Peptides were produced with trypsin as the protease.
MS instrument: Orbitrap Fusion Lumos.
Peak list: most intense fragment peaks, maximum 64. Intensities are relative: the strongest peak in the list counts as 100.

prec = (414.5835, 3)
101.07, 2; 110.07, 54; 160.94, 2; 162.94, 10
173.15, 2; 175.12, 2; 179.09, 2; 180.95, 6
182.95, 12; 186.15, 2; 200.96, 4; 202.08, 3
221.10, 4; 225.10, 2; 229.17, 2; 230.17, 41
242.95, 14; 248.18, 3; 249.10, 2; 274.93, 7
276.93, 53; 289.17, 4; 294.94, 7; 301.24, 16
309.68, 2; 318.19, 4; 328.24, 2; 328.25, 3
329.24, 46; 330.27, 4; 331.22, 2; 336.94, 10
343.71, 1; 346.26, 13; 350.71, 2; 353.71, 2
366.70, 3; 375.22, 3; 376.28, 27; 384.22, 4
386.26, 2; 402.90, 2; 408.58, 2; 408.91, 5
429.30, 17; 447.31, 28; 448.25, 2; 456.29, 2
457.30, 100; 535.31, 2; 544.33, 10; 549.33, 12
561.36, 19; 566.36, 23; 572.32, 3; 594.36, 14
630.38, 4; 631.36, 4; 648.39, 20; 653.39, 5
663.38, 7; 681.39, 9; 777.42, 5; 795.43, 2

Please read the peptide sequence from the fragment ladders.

The precursor has m/z 414.5835 and charge 3+, which gives a neutral mass of 1240.729 Da.

y-ion series, C-terminus onward, starting at 19.018 (water plus a proton):
y1 376.28: +357.26 = K(+229.16)
y2 447.31: +71.03 = A
y3 561.36: +114.05 = N
y4 648.39: +87.03 = S
From the last y ion to the whole peptide (MH+): 593.35 = a gap, left open

Start at 1.007 (a proton) and follow the b series from the N-terminus:
b1 329.24: +328.23 = V with the terminal +229.16
b2 457.30: +128.06 = Q
b3 594.36: +137.06 = H
b4 681.39: +87.03 = S
b5 795.43: +114.04 = N
(MH+ - H2O) less the final b ion: 428.30 = a gap, perhaps A + K(+229.16)

Peptide match [+229.1629]-VQHSNAK[+229.1629]; calc. mass 1240.729 Da.

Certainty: secure
Peaks accounted for: b2 at 457.30; imm. H at 110.07; b1 at 329.24; cleaved tag at 230.17; y2 at 447.31; y1 at 376.28; a3 at 566.36; y4 at 648.39; y3 at 561.36; a2 at 429.30; a1 at 301.24; b3 at 594.36; y3-NH3 at 544.33; b4 at 681.39; b4-H2O at 663.38; b5-H2O at 777.42; prec-NH3^3 at 408.91; a4 at 653.39; y5-H2O^2 at 384.22; b3-NH3^2 at 289.17; y4-H2O at 630.38; y4-NH3 at 631.36; internal-SN at 202.08; b5 at 795.43; prec-H2O^3 at 408.58; internal-HS at 225.10; imm. Q at 101.07; y6-H2O^2 at 448.25